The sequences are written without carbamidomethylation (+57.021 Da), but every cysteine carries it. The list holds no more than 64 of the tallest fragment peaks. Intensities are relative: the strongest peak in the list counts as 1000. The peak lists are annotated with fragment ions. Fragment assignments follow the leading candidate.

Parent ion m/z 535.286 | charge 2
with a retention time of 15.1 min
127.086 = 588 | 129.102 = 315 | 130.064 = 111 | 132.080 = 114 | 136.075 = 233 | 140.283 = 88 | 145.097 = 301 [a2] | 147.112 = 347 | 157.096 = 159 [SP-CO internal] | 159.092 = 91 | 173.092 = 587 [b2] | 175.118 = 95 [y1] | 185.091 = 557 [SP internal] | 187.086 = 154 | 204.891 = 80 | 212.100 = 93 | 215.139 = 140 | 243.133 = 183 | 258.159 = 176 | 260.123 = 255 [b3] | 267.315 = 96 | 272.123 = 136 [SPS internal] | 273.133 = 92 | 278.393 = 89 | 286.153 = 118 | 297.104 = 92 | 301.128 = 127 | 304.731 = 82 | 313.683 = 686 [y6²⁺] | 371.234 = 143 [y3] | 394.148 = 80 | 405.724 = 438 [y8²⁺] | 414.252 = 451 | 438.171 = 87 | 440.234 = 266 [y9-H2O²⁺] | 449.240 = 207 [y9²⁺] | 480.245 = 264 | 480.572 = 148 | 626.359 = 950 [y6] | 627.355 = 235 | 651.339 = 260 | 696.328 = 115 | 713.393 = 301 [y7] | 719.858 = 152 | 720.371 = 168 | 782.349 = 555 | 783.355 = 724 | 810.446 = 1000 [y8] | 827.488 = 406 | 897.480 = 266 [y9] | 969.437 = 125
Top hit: TASPSPSAPVR (confidence 99%)
Mods: none
Molecular formula: C45H76N14O16
Calculated mass: 1068.5564 Da
Explained intensity: 47%
Bonds covered: 6 of 10
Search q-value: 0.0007
Measured neutral mass: 1068.557 Da

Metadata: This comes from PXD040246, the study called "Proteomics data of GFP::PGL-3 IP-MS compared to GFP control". The sample was obtained from Caenorhabditis elegans. Experimental condition: material: embryos; treatment: heat stress (26 °C); extract: GFP-Trap immunoprecipitation. Enzyme: trypsin. Tandem mass spectra were obtained on Orbitrap Exploris 480 by means of HCD fragmentation.